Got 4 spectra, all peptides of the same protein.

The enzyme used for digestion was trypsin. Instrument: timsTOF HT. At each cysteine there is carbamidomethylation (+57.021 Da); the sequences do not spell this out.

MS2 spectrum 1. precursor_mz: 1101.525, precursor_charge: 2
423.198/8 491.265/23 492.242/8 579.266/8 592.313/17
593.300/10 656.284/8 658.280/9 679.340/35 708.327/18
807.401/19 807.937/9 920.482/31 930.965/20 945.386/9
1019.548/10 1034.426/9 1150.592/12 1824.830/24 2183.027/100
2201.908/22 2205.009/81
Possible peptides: {"YTINSEDSAAMVIQSTSGATR": 0.99}
Interpreted peaks: 491.265 -> y5; 492.242 -> b4; 579.266 -> b5; 592.313 -> y6; 679.340 -> y7; 708.327 -> b6; 807.401 -> y8; 920.482 -> y9; 1019.548 -> y10; 1034.426 -> b10-18; 1150.592 -> y11; 1824.830 -> y18

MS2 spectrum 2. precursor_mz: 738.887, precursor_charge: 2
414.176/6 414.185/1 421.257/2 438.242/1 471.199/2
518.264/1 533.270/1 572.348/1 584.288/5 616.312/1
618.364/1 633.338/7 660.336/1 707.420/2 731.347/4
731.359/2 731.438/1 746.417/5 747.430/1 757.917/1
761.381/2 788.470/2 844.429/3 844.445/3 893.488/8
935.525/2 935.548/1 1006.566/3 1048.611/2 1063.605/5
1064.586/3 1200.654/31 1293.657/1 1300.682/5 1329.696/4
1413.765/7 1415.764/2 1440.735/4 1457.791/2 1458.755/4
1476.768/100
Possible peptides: {"FEHGLFIPDVFR": 0.99}
Interpreted peaks: 414.176 -> b3; 421.257 -> y3; 438.242 -> y7-18^2; 471.199 -> b4; 518.264 -> y4-18; 584.288 -> b5; 616.312 -> y5-17; 633.338 -> y5; 731.347 -> b6; 746.417 -> y6; 844.429 -> b7; 893.488 -> y7; 1006.566 -> y8; 1063.605 -> y9; 1200.654 -> y10; 1329.696 -> y11; 1476.768 -> prec

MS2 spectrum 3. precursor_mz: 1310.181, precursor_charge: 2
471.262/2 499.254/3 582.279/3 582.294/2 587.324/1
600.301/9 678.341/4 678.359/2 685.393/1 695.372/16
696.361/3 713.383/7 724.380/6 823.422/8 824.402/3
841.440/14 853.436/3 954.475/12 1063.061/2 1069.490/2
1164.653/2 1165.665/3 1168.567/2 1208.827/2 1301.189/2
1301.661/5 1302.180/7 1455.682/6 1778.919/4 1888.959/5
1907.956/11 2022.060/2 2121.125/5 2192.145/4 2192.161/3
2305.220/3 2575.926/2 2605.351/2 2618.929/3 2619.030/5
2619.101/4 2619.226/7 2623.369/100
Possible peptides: {"AENIATIQPLITWVDTEHNAVQR": 0.99}
Interpreted peaks: 499.254 -> b5; 582.294 -> b6-18; 587.324 -> y5; 600.301 -> b6; 695.372 -> b7-18; 696.361 -> b7-17; 713.383 -> b7; 724.380 -> y6; 823.422 -> b8-18; 824.402 -> b8-17; 841.440 -> b8; 853.436 -> y7; 954.475 -> y8; 1069.490 -> y9; 1164.653 -> b11; 1168.567 -> y10; 1301.189 -> prec-18^2; 1301.661 -> prec-17^2; 1455.682 -> y12; 1778.919 -> y15; 1888.959 -> y16-18; 2121.125 -> y18; 2192.145 -> y19; 2305.220 -> y20

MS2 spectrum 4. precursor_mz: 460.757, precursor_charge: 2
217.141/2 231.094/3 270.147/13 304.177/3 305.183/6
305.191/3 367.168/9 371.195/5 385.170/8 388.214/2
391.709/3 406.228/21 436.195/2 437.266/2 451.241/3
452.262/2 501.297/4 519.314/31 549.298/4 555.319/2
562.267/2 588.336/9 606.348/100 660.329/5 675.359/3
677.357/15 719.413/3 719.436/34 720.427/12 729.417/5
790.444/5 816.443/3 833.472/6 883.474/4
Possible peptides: {"SNISLTSAK": 0.99}
Interpreted peaks: 305.183 -> y3; 385.170 -> b4-17; 388.214 -> y4-18; 406.228 -> y4; 501.297 -> y5-18; 519.314 -> y5; 588.336 -> y6-18; 606.348 -> y6; 719.436 -> y7; 816.443 -> y8-17; 833.472 -> y8

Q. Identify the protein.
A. Baseplate (A0A6M4B767, Pseudomonas phage).

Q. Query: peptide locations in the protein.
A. SNISLTSAK (2-10), AENIATIQPLITWVDTEHNAVQR (46-68), FEHGLFIPDVFR (125-136), YTINSEDSAAMVIQSTSGATR (138-158).

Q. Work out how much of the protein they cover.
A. 65 of 221 residues; coverage 29%.